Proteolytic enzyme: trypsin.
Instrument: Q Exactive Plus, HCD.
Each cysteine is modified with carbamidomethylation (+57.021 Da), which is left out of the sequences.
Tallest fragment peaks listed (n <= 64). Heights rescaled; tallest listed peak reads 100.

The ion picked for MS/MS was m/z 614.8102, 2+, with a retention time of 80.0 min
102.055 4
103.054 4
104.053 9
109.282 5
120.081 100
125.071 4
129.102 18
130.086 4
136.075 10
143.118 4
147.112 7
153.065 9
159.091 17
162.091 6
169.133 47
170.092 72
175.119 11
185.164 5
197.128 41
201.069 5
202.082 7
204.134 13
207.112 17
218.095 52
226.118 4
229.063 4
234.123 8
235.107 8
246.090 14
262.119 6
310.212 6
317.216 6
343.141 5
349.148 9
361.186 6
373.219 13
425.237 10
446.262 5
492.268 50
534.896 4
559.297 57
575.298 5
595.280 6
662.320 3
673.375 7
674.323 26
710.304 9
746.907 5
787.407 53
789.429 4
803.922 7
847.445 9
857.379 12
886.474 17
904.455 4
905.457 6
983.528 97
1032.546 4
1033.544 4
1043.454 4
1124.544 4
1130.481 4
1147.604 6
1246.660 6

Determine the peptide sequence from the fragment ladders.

For the precursor at m/z 614.8102 in charge state 2+, the neutral mass is 1227.606 Da.

y-ion series, C-terminus onward, starting at 19.018 (water plus a proton):
y1 175.119: +156.101 = R
y3 373.219: +198.100 = tentatively P + T, order unknown
y4 559.297: +186.078 = W
y5 674.323: +115.026 = D
y6 787.407: +113.084 = L/I
y7 886.474: +99.067 = V
y8 983.528: +97.054 = P
The whole peptide (MH+) lies 245.09 above the last y ion, matching tentatively M + N, order unknown

b series, read from the N-terminus, starting from a proton (1.007):
b2 246.090: +245.083 = tentatively M + N, order unknown
b3 343.141: +97.051 = P

Partial sequence: <gap 245.083>PVLDW<gap 198.100>R. Leu and Ile weigh the same, so both are written L.

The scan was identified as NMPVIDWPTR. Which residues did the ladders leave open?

- NM: calculated 245.083, observed 245.083
- PT: calculated 198.100, observed 198.100
Its calculated mass is 1227.607 Da, and the precursor gives 1227.606.

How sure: confident
Marked peaks: 175.119 (y1) | 373.219 (y3) | 559.297 (y4) | 674.323 (y5) | 787.407 (y6) | 886.474 (y7) | 983.528 (y8) | 492.268 (y8++) | 246.090 (b2) | 343.141 (b3) | 229.063 (b2-NH3) | 218.095 (a2) | 169.133 (PV-CO internal) | 197.128 (PV internal) | 310.212 (PVI internal) | 425.237 (PVID internal) | 104.053 (M immonium) | 159.091 (W immonium)
Likely co-fragmented peptide: VSWFDGSFER, charge 2, m/z 615.28; its peaks: 595.280 (y5) | 710.304 (y6) | 857.379 (y7) | 1043.454 (y8) | 1130.481 (y9)